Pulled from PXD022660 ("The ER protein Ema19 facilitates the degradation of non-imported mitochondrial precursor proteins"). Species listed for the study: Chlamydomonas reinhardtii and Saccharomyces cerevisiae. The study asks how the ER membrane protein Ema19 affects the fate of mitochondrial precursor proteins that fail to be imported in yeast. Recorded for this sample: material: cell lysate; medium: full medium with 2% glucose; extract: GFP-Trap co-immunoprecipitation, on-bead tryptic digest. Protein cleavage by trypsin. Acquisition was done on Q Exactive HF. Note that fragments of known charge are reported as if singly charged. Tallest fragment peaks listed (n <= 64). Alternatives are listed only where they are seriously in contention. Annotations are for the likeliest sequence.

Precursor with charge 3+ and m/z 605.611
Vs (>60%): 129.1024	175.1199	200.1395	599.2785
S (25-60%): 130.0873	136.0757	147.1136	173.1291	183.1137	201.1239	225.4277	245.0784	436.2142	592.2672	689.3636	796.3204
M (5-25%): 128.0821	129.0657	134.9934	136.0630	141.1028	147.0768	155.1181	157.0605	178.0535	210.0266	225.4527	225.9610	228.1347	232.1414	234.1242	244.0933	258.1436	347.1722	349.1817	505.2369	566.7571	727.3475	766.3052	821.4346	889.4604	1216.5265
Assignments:
200.1395: a2
175.1199: y1
599.2785: y5
136.0757: immonium Y
436.2142: y4
1216.5265: b11
727.3475: y6
349.1817: y3
228.1347: b2
Proposed peptides:
  NIDQKDEGSTQYSSSR - good
Monoisotopic mass: 1813.8078 Da; Explained intensity: 31%; Protein match: U3 small nucleolar RNA-associated protein 16 (BUD21, Q08492); Position in protein: 119-134; Neutral mass: 1813.811 Da